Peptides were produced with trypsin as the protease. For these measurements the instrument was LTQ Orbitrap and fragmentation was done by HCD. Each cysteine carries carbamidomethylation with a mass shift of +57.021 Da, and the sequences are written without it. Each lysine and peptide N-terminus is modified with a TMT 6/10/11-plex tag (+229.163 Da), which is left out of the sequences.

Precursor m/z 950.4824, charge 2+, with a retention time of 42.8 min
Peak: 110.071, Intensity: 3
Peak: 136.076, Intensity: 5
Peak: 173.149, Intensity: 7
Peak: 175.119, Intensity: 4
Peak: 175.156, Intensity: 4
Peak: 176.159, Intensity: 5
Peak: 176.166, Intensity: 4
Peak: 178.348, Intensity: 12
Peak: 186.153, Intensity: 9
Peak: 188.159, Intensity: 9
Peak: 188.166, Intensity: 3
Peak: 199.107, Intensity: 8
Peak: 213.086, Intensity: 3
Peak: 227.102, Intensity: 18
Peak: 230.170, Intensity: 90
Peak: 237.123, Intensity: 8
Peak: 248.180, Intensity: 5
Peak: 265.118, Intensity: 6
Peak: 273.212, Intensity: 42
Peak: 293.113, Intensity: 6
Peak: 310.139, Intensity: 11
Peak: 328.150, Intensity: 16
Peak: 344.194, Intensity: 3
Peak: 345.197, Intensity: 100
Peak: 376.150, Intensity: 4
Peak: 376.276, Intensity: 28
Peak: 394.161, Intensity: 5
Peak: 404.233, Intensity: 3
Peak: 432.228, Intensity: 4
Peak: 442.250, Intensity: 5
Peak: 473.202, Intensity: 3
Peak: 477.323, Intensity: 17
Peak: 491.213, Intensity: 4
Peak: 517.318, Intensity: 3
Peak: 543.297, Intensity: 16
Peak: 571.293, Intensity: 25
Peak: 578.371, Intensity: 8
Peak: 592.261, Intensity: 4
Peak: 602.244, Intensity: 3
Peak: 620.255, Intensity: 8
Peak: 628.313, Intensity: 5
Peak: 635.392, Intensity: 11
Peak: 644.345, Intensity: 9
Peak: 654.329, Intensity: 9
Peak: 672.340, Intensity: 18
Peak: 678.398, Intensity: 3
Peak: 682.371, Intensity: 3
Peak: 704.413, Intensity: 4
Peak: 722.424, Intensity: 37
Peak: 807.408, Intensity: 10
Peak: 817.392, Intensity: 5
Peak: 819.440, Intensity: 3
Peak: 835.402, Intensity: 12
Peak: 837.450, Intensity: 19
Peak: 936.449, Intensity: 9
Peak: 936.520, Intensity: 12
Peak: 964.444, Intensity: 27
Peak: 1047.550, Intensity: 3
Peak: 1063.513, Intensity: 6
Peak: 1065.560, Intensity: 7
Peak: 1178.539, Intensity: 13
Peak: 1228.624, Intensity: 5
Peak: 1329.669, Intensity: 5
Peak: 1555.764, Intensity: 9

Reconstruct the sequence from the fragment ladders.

For the precursor at m/z 950.4824 in charge state 2+, the neutral mass is 1898.950 Da.

y series (read from the C-terminus; start 19.018, water plus a proton):
y1 376.276: +357.258 = K(+229.16)
y2 477.323: +101.047 = T
y3 578.371: +101.048 = T
y4 635.392: +57.021 = G
y5 722.424: +87.032 = S
y6 837.450: +115.026 = D
y7 936.520: +99.070 = V
y8 1065.560: +129.040 = E
y9 1228.624: +163.064 = Y
y10 1329.669: +101.045 = T
y12 1555.764: +226.095 = tentatively E + P, order unknown
End of the y ladder to MH+: 344.19 = D with the terminal +229.16

The b-ion series, read from the N-terminus, with a start of 1.007 (one proton):
b1 345.197: +344.190 = D with the terminal +229.16
b2 442.250: +97.053 = P
b3 571.293: +129.043 = E
b4 672.340: +101.047 = T
b5 835.402: +163.062 = Y
b6 964.444: +129.042 = E
b7 1063.513: +99.069 = V
b8 1178.539: +115.026 = D

DPETYEVDSGTTK matches; calculated mass 1898.951 Da.

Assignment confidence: 99%
Peak annotations:
imm. Y: 136.076
int. PE-CO: 199.107
int. PE: 227.102
whole tag: 230.170
int. TY-CO: 237.123
int. TY: 265.118
int. YE: 293.113
int. PET-H2O: 310.139
int. PET: 328.150
b1: 345.197
int. ETY-H2O: 376.150
y1: 376.276
int. ETY: 394.161
b2: 442.250
y2: 477.323
int. PETY: 491.213
a3: 543.297
b3: 571.293
y3: 578.371
int. PETYE: 620.255
y4: 635.392
a4: 644.345
b4-H2O: 654.329
b4: 672.340
y5-H2O: 704.413
y5: 722.424
a5: 807.408
b5-H2O: 817.392
y6-H2O: 819.440
b5: 835.402
y6: 837.450
a6: 936.449
y7: 936.520
b6: 964.444
y8-H2O: 1047.550
b7: 1063.513
y8: 1065.560
b8: 1178.539
y9: 1228.624
y10: 1329.669
y12: 1555.764